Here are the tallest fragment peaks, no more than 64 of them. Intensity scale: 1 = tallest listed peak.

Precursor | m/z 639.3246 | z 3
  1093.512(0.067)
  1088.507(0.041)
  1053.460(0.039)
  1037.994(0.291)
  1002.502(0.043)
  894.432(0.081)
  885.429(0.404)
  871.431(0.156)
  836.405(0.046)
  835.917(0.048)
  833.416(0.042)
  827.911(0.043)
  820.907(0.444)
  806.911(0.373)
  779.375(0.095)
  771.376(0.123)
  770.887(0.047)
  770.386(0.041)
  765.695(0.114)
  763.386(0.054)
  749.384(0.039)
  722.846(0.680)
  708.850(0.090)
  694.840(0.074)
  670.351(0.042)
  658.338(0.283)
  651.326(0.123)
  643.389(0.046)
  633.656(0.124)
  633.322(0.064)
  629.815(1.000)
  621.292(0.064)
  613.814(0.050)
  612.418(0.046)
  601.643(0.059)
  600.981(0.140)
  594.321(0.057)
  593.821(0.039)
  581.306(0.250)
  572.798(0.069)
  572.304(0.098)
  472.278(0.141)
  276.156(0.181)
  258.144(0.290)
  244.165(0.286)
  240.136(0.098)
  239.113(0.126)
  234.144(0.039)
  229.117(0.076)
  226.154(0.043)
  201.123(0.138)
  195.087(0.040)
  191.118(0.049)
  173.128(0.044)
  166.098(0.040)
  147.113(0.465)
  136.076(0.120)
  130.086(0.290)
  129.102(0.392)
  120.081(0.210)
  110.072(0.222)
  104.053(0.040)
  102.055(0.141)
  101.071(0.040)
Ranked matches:
* DLMEAIRRASN(deam)GEPVEK (probable)
Molecular formula: C79H134N24O29S | Bond coverage: 8 of 16 | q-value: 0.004 | Taxon: Mus musculus | Stretches of unproven order: M3-S10, G12-E13
Peak labels: immonium E (102.06); immonium M (104.05); y1-18 (129.10); y1-17 (130.09); y1 (147.11); a2 (201.12); b2 (229.12); y2-18 (258.14); y2 (276.16); y4 (472.28); b10^2 (572.30); y16^3 (600.98); y11-17^2 (613.81); b11^2 (629.82); parent-18^3 (633.32); parent-18^3+i (633.66); y6 (658.34); y12-17^2 (670.35); b13^2 (722.85); y14-17^2 (770.39); y14-17^2+i (770.89); b14^2 (771.38); b15^2 (820.91); y15-17^2 (835.92); b16^2 (885.43)

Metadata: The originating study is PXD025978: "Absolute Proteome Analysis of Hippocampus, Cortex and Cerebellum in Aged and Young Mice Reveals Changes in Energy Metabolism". Species sampled: Mus musculus. Recorded for this sample: strain: C57BL/10J; extract: SDS lysate, MED FASP LysC and trypsin digest. Protein digestion was performed with trypsin. For these measurements the instrument was Q Exactive HF and fragmentation was done by HCD.